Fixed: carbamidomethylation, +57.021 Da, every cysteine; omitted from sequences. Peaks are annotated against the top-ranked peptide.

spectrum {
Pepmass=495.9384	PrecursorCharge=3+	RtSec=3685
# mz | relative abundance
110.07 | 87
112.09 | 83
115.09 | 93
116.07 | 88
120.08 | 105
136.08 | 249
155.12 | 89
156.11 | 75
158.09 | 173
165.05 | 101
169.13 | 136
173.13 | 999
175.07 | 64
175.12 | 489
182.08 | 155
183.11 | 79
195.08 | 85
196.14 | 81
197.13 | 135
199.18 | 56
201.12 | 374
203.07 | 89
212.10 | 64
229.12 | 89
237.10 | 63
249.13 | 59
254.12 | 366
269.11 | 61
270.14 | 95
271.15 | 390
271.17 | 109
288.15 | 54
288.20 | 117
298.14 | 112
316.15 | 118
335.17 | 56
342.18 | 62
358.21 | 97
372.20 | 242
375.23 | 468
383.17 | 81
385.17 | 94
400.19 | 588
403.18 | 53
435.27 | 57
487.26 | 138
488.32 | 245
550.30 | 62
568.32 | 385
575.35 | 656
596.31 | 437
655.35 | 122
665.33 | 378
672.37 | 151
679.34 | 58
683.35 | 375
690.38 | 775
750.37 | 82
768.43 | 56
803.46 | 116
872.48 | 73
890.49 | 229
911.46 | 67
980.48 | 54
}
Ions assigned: 175.12 y1 | 288.20 y2 | 375.23 y3 | 488.32 y4 | 575.35 y5 | 690.38 y6 | 803.46 y7 | 890.49 y8 | 271.15 b2 | 400.19 b3 | 249.13 b4^2+ | 596.31 b5 | 683.35 b6 | 342.18 b6^2+ | 911.46 b8 | 158.09 y1-NH3 | 271.17 y2-NH3 | 358.21 y3-NH3 | 672.37 y6-H2O | 872.48 y8-H2O | 254.12 b2-NH3 | 383.17 b3-NH3 | 665.33 b6-H2O | 980.48 b9-H2O | 372.20 a3 | 568.32 a5 | 655.35 a6 | 169.13 internal PV-CO | 173.13 internal SL-CO | 175.07 internal DS-CO | 183.11 internal SL-H2O | 197.13 internal PV | 201.12 internal SL | 203.07 internal DS | 229.12 internal LD | 270.14 internal SLS-H2O | 288.15 internal SLS | 298.14 internal SLD-H2O | 316.15 internal SLD | 403.18 internal SLDS | 112.09 immonium R-NH3
First choice: NREPVSLDSLSIR [99%]
Modifications: none | Monoisotopic mass: 1484.7947 Da | Intensity explained: 83% | Backbone bonds with an ion: 11 of 12 | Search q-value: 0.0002 | Protein match: Small nuclear ribonucleoprotein Sm D1 (Bma-snr-3, A0A0J9XYF9) | Protein positions: 49-61 | Residues the ladder does not order: N1-R2

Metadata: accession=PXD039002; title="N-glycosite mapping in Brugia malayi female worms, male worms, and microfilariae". Sample from Brugia malayi. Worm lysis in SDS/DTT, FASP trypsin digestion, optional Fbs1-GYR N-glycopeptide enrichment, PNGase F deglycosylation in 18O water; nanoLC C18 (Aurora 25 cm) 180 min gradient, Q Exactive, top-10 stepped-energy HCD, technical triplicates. Experimental condition: material: microfilariae; time: microfilariae; treatment: PNGase F deglycosylation in 18O water; extract: total tryptic peptides (no enrichment). Protein cleavage by trypsin. For these measurements the instrument was Q Exactive and fragmentation was done by HCD.